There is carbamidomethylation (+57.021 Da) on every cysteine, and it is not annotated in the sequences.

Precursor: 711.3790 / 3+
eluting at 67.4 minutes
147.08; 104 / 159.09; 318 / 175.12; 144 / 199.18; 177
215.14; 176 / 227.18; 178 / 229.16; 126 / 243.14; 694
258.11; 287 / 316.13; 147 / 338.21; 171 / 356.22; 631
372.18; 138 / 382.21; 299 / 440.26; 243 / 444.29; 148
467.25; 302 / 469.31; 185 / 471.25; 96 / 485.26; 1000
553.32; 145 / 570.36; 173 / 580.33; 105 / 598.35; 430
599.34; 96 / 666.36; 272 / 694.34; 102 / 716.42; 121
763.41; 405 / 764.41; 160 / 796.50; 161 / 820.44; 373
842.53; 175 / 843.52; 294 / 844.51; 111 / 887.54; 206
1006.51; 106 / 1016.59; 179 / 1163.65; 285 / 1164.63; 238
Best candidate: LLDELLAESAAWGPPEPAPR
Assignment confidence: fairly high
Next best: none in contention
Elemental formula: C97H150N24O30 | Precursor mass error: +9.5 ppm | Matched intensity: 35% | Taxon: Homo sapiens | Observed mass: 2131.115 Da | Order taken from the database: D3-E4, L5-A11, P15-E16, P17-P19
Fragment assignments: 356.22 -> ELL internal; 763.41 -> y7; 820.44 -> y8; 159.09 -> W immonium; 382.21 -> y7++; 666.36 -> y6; 440.26 -> y4; 227.18 -> b2; 199.18 -> a2; 338.21 -> ELL-H2O internal; 175.12 -> y1; 1006.51 -> y9; 471.25 -> b4

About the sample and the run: Organism(s): Homo sapiens. Enzymatic digestion was performed using trypsin. The spectra come from Q Exactive HF, and fragmentation was by HCD.